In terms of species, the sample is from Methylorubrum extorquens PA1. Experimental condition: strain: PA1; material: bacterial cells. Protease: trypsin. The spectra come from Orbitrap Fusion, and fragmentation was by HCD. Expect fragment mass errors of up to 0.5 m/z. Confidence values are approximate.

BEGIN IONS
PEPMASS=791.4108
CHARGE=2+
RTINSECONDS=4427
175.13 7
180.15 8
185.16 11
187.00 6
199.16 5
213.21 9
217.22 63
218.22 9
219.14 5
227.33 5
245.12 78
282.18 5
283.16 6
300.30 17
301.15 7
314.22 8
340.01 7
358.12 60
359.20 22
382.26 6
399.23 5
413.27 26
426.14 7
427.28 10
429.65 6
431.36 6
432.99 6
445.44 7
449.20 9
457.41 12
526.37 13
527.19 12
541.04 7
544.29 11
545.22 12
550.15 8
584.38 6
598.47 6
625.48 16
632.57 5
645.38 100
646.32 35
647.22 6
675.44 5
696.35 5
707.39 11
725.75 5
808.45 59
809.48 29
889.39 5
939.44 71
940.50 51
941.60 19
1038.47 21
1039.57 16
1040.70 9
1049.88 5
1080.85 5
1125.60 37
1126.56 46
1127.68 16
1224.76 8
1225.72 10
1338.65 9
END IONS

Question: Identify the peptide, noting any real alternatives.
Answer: MILVSVMYPSGAGTR
ID confidence: 0.99
Other candidates: none close

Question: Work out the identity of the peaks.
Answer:
175.13	y(1)
217.22	a(2)
245.12	b(2)
314.22	y(7)-18^2+
358.12	b(3)
457.41	b(4)
526.37	b(5)-18
544.29	b(5)
625.48	b(6)-18
645.38	y(7)
646.32	y(7) isotope
808.45	y(8)
809.48	y(8) isotope
939.44	y(9)
940.50	y(9) isotope
1038.47	y(10)
1039.57	y(10) isotope
1125.60	y(11)
1224.76	y(12)

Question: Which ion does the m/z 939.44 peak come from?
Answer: The peak at m/z 939.44 is assigned to y(9), which represents the last 9 residues (MYPSGAGTR), charge 1+.

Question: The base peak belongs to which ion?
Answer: What appears at m/z 645.38 is y(7), namely the last 7 residues (PSGAGTR), charge 1+.